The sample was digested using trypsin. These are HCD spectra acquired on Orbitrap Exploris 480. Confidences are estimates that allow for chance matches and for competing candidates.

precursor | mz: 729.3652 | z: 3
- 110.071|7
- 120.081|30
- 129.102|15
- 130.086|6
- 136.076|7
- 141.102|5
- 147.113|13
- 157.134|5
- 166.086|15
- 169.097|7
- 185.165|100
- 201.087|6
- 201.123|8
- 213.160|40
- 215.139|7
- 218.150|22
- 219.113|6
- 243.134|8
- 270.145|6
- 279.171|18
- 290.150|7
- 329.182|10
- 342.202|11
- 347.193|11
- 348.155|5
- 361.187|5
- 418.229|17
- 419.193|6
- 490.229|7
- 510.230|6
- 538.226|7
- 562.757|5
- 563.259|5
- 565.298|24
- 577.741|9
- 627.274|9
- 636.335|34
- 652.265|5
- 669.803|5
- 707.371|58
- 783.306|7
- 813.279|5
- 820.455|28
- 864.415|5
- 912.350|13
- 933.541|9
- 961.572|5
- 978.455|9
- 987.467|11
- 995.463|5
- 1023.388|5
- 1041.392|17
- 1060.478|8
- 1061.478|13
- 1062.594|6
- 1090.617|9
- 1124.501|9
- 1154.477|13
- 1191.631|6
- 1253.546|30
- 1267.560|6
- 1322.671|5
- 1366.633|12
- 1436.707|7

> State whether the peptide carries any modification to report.
Modifications to report: none.

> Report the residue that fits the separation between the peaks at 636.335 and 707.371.
A difference of 71.036 is observed; it matches alanine (A), residue mass 71.037.

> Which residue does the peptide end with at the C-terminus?
Lysine, symbol K.

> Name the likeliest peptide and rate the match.
VIEVDGHNMEELLAAFAEAK (0.99)

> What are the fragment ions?
immonium H 110.07, immonium F 120.08, y1-H2O 129.10, y1-NH3 130.09, y1 147.11, a2 185.17, int AE 201.09, y2-NH3 201.12, b2 213.16, int IE-CO 215.14, y2 218.15, int AF 219.11, int IE 243.13, int AAF 290.15, y3-H2O 329.18, b3 342.20, y3 347.19, int FAE 348.16, int AAFA 361.19, y4 418.23, int AFAE 419.19, b10++ 562.76, b10++ 13C 563.26, y5 565.30, b11++ 627.27, y6 636.34, y7 707.37, y8 820.46, b8 864.42, y9 933.54, y18-H2O++ 978.46, y18++ 987.47, b9 995.46, b10 1124.50, y11 1191.63, b11 1253.55, y12 1322.67, b12 1366.63, y13 1436.71

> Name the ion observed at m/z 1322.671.
That's y12 at m/z 1322.671, in other words the last 12 residues (MEELLAAFAEAK), charge 1+.

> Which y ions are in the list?
y1, y2, y3, y4, y5, y6, y7, y8, y9, y11, y12, y13 and y18.